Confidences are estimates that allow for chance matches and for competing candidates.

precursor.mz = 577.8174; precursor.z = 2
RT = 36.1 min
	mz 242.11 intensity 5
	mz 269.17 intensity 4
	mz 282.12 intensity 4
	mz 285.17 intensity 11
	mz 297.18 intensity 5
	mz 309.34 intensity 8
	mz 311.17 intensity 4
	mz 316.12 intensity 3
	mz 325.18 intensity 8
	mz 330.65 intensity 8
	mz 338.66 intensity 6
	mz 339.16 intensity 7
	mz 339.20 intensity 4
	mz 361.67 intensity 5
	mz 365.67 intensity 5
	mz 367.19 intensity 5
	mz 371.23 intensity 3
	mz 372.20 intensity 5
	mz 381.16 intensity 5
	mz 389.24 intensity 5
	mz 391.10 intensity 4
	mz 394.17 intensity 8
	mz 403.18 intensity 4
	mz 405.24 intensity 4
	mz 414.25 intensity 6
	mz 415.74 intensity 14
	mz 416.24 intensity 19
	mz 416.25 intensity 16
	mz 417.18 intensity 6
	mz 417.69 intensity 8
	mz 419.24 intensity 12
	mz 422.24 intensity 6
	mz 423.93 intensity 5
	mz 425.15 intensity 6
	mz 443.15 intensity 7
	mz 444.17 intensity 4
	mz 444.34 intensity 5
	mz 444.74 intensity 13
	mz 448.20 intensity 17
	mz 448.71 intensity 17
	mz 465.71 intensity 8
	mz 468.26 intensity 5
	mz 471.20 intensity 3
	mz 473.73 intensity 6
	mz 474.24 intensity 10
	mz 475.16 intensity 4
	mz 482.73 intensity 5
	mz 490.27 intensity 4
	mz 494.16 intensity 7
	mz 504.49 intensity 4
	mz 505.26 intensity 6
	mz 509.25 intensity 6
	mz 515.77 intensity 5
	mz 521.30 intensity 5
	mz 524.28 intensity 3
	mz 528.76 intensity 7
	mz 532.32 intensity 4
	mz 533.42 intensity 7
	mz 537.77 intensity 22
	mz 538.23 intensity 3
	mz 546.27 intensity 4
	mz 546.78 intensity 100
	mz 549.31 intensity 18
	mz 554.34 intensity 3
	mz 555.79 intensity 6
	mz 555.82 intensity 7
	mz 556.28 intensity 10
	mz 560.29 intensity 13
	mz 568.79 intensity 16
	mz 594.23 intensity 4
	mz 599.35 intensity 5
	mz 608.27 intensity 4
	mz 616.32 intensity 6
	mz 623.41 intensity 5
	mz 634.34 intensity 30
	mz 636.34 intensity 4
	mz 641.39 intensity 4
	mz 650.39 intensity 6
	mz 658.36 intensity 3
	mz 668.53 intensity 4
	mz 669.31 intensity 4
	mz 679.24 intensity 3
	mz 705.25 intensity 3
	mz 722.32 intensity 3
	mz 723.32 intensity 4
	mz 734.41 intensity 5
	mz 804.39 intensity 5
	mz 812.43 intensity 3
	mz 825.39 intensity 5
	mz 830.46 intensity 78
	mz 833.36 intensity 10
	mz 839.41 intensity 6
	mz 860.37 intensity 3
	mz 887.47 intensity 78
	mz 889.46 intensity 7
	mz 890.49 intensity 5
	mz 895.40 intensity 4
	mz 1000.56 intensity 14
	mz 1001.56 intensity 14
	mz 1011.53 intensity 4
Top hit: GPIGPVGSAMLR
Estimated probability: 99%
Formula: C50H87N15O14S; Intensity explained: 33%; Bond coverage: 8 of 11; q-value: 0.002
Matched peaks: GPVG internal = 311.17, b4 = 325.18, y8²⁺ = 415.74, y3 = 419.24, b5 = 422.24, y4 = 490.27, b6 = 521.30, y11²⁺ = 549.31, y5-NH3 = 560.29, y6-H2O = 616.32, y6 = 634.34, y8-H2O = 812.43, y8 = 830.46, y9 = 887.47, y10 = 1000.56, y10 isotope = 1001.56

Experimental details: Protease: trypsin. Spectra from maXis.